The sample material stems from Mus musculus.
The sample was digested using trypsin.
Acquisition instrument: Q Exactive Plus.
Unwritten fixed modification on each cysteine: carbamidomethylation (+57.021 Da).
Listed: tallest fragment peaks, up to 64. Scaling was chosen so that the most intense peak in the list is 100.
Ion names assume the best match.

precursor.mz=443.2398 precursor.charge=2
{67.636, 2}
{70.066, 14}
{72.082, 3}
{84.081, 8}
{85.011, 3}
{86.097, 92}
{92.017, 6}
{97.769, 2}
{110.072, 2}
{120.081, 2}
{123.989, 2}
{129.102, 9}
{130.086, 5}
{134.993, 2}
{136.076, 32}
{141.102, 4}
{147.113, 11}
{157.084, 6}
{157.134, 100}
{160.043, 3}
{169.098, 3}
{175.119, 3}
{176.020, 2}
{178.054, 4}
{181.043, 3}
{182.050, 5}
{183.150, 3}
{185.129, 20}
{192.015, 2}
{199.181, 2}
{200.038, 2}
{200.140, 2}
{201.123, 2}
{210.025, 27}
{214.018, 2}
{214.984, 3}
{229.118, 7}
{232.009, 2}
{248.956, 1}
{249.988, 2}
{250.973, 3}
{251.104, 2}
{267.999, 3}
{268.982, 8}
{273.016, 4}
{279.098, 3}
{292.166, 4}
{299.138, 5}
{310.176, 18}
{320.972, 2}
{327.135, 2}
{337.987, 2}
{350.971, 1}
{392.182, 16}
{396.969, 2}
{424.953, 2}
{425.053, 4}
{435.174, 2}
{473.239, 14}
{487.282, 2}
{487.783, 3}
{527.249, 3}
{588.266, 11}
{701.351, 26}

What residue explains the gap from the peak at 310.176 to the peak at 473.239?
Here the gap is 163.063, a match for tyrosine (Y) with its residue mass of 163.063.

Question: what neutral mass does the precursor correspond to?
Computed: 884.465 Da. Method: (m/z − 1.00728) × 2.

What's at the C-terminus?
Lysine [K].

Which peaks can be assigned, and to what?
157.134: a2, 86.097: L/I immonium, 136.076: Y immonium, 701.351: y5, 185.129: b2, 310.176: y2, 392.182: internal-LDY, 473.239: y3, 147.113: y1, 588.266: y4, 129.102: y1-H2O, 84.081: K-NH3 immonium, 229.118: internal-LD, 299.138: internal-YY-CO, 130.086: y1-NH3, 292.166: y2-H2O, 279.098: internal-DY, 201.123: internal-LD-CO, 327.135: internal-YY, 251.104: internal-DY-CO

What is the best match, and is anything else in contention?
AILDYYK - confident

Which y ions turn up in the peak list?
y1, y2, y3, y4 and y5.